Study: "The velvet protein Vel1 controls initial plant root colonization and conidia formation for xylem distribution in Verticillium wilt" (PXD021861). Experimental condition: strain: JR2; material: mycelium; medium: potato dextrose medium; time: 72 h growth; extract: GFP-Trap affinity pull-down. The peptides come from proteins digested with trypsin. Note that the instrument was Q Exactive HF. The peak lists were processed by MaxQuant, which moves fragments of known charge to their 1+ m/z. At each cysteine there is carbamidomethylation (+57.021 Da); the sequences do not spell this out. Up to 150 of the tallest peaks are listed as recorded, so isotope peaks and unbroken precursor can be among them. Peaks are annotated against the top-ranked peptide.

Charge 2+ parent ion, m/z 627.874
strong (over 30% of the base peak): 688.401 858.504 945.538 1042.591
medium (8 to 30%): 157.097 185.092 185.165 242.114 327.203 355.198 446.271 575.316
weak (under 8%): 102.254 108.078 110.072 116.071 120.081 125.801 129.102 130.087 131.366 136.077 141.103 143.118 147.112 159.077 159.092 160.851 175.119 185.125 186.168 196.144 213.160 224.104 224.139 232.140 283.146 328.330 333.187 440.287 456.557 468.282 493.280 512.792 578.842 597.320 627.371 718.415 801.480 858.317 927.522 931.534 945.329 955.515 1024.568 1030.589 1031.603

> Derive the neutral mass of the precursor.
The expression (m/z − 1.00728) × 2 evaluates to 1253.733 Da.

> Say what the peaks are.
- 175.119: y1
- 232.140: y2
- 333.187: y3
- 446.271: y4
- 575.316: y5
- 688.401: y6
- 801.480: y7
- 858.504: y8
- 945.538: y9
- 1042.591: y10
- 213.160: b2
- 927.522: y9-H2O
- 1024.568: y10-H2O
- 512.792: y10-H2O²⁺
- 185.165: a2
- 157.097: int. PS-CO
- 159.077: int. TG
- 185.092: int. PS
- 224.104: int. PSG-H2O
- 242.114: int. PSG
- 355.198: int. LPSG
- 468.282: int. PSGLL
- 186.168: a2 M+1

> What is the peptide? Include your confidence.
VLPSGLLEITGR
Confidence: 0.99

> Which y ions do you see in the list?
y1, y2, y3, y4, y5, y6, y7, y8, y9 and y10.

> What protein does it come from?
Carrier domain-containing protein (VDGE_09763, A0A444RPY1), residues 545 to 556; it is shared, with other genes numbering 1.